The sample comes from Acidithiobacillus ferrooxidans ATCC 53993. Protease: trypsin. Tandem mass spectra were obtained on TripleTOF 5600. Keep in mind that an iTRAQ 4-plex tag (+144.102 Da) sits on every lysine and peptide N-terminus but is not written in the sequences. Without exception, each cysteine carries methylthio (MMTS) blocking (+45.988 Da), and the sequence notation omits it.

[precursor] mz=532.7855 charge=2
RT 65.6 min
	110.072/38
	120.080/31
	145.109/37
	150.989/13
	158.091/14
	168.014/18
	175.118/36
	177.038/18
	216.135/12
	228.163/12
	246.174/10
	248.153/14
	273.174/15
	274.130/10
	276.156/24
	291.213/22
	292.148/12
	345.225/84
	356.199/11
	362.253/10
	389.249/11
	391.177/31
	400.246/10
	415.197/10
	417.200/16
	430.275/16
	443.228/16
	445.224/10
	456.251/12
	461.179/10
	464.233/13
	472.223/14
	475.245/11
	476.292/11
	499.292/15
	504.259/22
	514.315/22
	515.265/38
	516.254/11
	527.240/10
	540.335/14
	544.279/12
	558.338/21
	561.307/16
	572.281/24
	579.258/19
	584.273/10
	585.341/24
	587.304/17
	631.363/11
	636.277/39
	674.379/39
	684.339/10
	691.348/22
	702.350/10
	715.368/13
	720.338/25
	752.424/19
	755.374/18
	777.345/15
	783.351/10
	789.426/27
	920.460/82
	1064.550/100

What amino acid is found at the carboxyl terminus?
Residue: arginine (R).

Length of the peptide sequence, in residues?
8 residues.

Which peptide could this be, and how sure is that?
MDLTDGIR
Estimated probability: 99%
Not ruled out: none found

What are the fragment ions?
1064.550 p
345.225 y(3)
674.379 y(6)
145.109 tag ion
175.118 y(1)
391.177 b(2)
720.338 b(5)
504.259 b(3)
587.304 b(4)-H2O
561.307 y(5)
443.228 y(4)-NH3
777.345 b(6)
158.091 y(1)-NH3
248.153 a(1)
544.279 y(5)-NH3

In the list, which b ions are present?
b2, b3, b5 and b6.

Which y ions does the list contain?
y1, y3, y5 and y6.